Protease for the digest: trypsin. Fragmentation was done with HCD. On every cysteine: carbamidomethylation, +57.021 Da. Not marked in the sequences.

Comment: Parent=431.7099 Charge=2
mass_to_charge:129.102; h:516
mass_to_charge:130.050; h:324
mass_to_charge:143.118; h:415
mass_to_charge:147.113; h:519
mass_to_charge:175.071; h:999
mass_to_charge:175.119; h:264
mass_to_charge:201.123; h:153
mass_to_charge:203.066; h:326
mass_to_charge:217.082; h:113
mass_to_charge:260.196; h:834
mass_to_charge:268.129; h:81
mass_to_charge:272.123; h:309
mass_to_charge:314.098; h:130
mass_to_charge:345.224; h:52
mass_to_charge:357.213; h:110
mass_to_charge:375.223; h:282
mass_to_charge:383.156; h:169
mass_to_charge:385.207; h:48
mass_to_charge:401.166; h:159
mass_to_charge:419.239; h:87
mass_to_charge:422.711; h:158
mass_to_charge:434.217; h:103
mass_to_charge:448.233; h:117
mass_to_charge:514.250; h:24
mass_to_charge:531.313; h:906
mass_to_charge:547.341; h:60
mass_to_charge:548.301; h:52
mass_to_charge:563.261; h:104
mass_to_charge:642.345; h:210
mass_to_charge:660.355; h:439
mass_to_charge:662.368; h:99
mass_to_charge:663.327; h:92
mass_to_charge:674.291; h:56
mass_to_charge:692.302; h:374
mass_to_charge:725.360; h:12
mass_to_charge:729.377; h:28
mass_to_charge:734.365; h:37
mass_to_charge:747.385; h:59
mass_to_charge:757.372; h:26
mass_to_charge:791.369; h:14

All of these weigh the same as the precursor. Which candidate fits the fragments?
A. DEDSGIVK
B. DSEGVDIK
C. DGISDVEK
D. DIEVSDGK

DSEGVDIK, option B. A count of matched b and y ions gives 2 for A, 7 for B, 3 for C and 2 for D.

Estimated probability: 0.99
Assigned peaks: 147.113: y1+ +K; 260.196: y2+ +I; 375.223: y3+ +D; 531.313: y5+ +GV; 660.355: y6+ +E; 747.385: y7+ +S; 203.066: b2+ +DS; 129.102: y1-H2O+; 357.213: y3-H2O+; 642.345: y6-H2O+; 729.377: y7-H2O+; 314.098: b3-H2O+; 175.071: a2+; 217.082: internal SE; 272.123: internal GVD; 385.207: internal GVDI; 401.166: internal EGVD